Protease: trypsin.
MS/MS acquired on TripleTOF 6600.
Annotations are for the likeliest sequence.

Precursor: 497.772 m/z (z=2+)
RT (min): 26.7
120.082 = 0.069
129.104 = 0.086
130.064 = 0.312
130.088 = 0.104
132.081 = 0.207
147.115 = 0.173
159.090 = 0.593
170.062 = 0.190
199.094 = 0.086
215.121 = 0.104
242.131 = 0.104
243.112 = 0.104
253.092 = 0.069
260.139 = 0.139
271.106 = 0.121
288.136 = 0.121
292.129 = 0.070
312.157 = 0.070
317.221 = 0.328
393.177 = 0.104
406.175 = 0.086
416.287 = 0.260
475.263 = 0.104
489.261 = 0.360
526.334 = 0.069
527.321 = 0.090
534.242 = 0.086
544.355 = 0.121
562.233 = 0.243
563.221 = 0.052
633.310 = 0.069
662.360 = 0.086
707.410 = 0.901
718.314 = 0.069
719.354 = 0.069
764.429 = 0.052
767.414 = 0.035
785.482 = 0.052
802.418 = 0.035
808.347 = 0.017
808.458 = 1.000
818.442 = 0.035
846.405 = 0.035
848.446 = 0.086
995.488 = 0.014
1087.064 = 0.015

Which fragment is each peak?
y7+ at 808.458; y6+ at 707.410; immonium W at 159.090; precursor-NH3++ at 489.261; y3+ at 317.221; y4+ at 416.287; b4-NH3+ at 562.233; y1+ at 147.115; a2+ at 260.139; b2+ at 288.136; y5+ at 544.355; y1-NH3+ at 130.088; internal TYQ at 393.177; y5-NH3+ at 527.321; y1-H2O+ at 129.104; b7+ at 848.446; internal YQ at 292.129; b6-NH3+ at 718.314

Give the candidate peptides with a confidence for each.
WTYQVGLK
Assignment confidence: secure

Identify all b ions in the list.
b2 and b7.